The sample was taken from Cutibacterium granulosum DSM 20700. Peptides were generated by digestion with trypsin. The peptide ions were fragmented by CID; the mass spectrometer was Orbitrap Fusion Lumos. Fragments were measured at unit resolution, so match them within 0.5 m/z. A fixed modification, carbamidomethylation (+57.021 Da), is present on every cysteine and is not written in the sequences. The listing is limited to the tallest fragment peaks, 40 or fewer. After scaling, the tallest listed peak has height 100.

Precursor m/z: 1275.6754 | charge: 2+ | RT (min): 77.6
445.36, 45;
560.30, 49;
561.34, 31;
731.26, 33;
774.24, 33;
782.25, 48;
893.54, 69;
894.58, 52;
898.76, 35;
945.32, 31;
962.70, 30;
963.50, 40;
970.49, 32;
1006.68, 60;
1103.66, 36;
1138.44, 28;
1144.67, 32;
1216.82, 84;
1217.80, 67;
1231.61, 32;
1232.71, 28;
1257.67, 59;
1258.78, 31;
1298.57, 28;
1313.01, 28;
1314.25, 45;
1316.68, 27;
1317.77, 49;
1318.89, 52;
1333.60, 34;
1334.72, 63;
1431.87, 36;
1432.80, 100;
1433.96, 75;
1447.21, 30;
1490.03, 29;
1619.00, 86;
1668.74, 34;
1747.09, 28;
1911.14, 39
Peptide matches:
* LGIENLYESVN[Deamidated]TPLIGYLN[Deamidated]NAIK (prob. 35%)
* LGIENLYESVN[Deamidated]TPLIGYLNN[Deamidated]AIK (prob. 25%)
* LGIENLYESVNTPLIGYLN[Deamidated]N[Deamidated]AIK (prob. 5%)
The doubt is over which residue is modified.
Measured neutral mass: 2549.336 Da
Assignments (top candidate): y4 (445.36), y5 (560.30), y8 (893.54), y9 (1006.68), y11 (1216.82), y12 (1317.77), y13 (1432.80), y15 (1619.00), y17 (1911.14), b12 (1334.72), b13 (1431.87), b12-18 (1316.68), y11 iso1 (1217.80), y13 iso1 (1433.96)